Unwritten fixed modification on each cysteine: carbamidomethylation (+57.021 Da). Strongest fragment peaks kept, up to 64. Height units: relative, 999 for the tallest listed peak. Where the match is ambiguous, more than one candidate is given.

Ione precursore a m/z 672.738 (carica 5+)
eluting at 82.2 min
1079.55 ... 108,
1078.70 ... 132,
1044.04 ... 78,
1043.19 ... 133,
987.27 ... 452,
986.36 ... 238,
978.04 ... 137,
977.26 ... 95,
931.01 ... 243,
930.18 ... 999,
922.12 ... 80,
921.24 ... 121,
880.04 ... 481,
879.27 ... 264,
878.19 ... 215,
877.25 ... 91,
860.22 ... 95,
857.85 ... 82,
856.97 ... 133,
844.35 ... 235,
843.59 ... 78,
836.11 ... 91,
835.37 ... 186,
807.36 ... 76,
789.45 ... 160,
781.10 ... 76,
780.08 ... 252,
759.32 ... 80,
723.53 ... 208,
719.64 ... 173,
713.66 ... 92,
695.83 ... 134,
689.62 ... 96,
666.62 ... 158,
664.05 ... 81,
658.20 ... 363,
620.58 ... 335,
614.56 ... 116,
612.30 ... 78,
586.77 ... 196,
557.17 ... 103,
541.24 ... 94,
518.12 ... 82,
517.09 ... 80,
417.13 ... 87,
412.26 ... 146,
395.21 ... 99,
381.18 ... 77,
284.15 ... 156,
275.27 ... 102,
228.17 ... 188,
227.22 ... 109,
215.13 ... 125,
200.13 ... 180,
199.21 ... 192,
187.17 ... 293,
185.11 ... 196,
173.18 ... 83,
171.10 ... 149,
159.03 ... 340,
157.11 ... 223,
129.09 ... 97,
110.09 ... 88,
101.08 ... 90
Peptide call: DAN(deam)DTGSTDVQVALLTAQINHLQGHFAEHKK (prob. 95%)
Elemental formula: C144H227N43O50
Calculated mass: 3358.6542 Da
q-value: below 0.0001
Measured neutral mass: 3358.654 Da
Ion assignments: 275.27 [y2], 412.26 [y3], 541.24 [y4], 612.30 [y5], 759.32 [y6], 666.62 [y11^2], 723.53 [y12^2], 780.08 [y13^2], 930.18 [y16^2], 620.58 [y16^3], 658.20 [y17^3], 1043.19 [y18^2], 1078.70 [y19^2], 719.64 [y19^3], 187.17 [b2], 417.13 [b4], 518.12 [b5], 878.19 [b9], 977.26 [b10], 129.09 [y1-18], 395.21 [y3-17], 284.15 [b3-18], 557.17 [b6-18], 860.22 [b9-18], 159.03 [a2], 110.09 [imm. H]

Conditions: The specimen is from Salmonella phage SPN3US. Experimental condition: material: cells; medium: M9CA medium with glucose. The protease used was trypsin. Run on Orbitrap Fusion Lumos. Fragments were measured at unit resolution, so match them within 0.5 m/z.